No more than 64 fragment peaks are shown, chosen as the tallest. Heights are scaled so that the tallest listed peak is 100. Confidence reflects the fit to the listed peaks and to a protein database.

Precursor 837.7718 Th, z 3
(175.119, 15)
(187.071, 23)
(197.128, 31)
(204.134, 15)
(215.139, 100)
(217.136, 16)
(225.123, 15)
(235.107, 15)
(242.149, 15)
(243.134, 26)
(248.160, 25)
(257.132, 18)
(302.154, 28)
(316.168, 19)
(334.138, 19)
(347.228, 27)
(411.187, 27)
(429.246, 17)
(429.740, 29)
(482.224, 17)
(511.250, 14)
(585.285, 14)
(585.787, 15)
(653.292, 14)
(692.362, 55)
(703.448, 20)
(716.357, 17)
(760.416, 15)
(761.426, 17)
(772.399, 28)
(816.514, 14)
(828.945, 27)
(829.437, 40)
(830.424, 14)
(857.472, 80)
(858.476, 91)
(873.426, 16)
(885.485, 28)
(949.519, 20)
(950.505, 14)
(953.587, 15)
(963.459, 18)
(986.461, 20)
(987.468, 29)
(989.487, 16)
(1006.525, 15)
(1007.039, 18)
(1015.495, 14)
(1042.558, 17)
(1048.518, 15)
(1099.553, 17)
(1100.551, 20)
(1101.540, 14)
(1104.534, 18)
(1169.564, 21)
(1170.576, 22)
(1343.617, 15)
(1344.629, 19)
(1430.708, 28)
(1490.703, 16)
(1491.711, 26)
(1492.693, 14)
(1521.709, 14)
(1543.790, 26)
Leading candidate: EIADANGALLLC(+57.02)DMAHISGLVVTK (0.99)
Molecular formula: C108H183N29O35S2 | Calculated monoisotopic mass: 2510.2873 Da | Bonds covered: 12 of 23 | Protein: Serine hydroxymethyltransferase (SHMT2, D8LFD6) | Precursor neutral mass: 2510.294 Da
Marked peaks: 215.139: a(2) | 772.399: y(14)²⁺ | 1430.708: y(13) | 885.485: y(16)²⁺ | 411.187: b(4)-H2O | 347.228: y(3) | 828.945: y(15)²⁺ | 1543.790: y(14) | 243.134: b(2) | 248.160: y(2) | 949.519: y(18)²⁺ | 482.224: b(5)-H2O | 1099.553: y(21)²⁺ | 953.587: y(9) | 1006.525: y(19)²⁺ | 242.149: internal-GAL | 225.123: b(2)-H2O | 816.514: y(8) | 653.292: b(7)-H2O | 950.505: b(10)-H2O
Probably co-isolated: VAMLAVTGYLFAEQWHPLYDGK (3+), giving 204.134: y(2) | 302.154: b(3) | 692.362: y(6) | 1015.495: y(8) | 1490.703: y(12)

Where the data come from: Species sampled: Ectocarpus siliculosus. Conditions of this sample: strain: Ec32; material: histones from isolated nuclei; extract: acid-extracted histones, SDS-PAGE gel band, protease digest. The digestion used trypsin. Setup: Q Exactive HF-X, HCD.